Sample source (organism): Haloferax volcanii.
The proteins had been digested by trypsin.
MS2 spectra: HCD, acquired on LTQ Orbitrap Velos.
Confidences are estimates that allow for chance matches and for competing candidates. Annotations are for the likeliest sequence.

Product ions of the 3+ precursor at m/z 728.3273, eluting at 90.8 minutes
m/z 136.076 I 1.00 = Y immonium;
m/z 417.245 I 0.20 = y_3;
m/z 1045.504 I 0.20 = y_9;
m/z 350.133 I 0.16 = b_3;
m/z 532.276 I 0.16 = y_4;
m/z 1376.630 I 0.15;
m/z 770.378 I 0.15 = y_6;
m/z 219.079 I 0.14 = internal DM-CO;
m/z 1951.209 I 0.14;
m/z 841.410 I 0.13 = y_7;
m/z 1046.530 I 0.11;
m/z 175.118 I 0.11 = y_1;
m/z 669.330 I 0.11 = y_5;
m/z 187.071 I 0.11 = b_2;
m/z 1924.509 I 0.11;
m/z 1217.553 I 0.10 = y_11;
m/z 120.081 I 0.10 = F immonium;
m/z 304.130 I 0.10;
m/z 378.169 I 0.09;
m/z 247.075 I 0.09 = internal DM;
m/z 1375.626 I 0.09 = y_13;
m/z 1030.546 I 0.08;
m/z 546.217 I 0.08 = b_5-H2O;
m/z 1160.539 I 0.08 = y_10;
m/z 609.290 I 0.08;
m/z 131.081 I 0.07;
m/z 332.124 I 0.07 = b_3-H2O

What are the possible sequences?
- EGYVDMISAGN(deam)GFATHDIER | confident, 98%

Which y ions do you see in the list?
y1, y3, y4, y5, y6, y7, y9, y10, y11 and y13.